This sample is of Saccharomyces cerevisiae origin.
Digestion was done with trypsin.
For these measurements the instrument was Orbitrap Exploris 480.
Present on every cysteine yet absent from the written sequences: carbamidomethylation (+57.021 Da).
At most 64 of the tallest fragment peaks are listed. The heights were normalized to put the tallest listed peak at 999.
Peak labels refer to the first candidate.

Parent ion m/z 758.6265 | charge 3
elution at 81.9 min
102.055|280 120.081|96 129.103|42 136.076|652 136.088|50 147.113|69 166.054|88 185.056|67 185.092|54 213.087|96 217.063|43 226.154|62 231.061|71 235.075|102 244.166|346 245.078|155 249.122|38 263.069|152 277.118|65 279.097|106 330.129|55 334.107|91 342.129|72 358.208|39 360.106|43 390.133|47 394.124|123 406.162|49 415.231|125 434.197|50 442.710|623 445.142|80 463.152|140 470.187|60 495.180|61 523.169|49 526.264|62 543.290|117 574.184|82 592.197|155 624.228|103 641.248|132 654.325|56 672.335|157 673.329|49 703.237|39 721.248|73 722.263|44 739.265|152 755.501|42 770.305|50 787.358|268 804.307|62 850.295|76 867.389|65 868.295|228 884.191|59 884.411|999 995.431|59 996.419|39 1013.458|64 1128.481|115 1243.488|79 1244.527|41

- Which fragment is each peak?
    102.055 E immonium
  120.081 F immonium
  129.103 y1-H2O
  136.076 Y immonium
  147.113 y1
  185.092 int(PD-CO)
  213.087 int(PD)
  226.154 y2-H2O
  231.061 int(DD)
  235.075 a2
  244.166 y2
  245.078 int(DE)
  249.122 int(EF-CO)
  263.069 b2
  277.118 int(EF)
  279.097 int(YD)
  330.129 int(AEE)
  334.107 b3
  342.129 int(DEP)
  358.208 y3
  360.106 int(DDE)
  394.124 int(YDD)
  406.162 int(EEF)
  415.231 y4
  434.197 y8-NH3++
  442.710 y8++
  445.142 b4-H2O
  463.152 b4
  470.187 int(PDEQ)
  523.169 int(EYDD)
  526.264 y5-NH3
  543.290 y5
  574.184 b5-H2O
  592.197 b5
  654.325 y6-H2O
  672.335 y6
  721.248 b6-H2O
  739.265 b6
  787.358 y7
  804.307 b7-CH4SO
  850.295 b7-H2O
  867.389 y8-NH3
  868.295 b7
  884.411 y8
  995.431 y9-H2O
  996.419 y9-NH3
  1013.458 y9
  1128.481 y10
  1243.488 y11

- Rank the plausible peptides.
  1. N[Deamidated]M[Oxidation]AEEFEYDDEPDEQGNPK (99%)

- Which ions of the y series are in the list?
  y1, y2, y3, y4, y5, y6, y7, y8, y9, y10 and y11.

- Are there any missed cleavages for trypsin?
  No missed cleavages.

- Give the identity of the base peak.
  m/z 884.411 is identified as y8, representing the last 8 residues (PDEQGNPK), charge 1+.

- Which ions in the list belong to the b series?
  b2, b3, b4, b5, b6 and b7.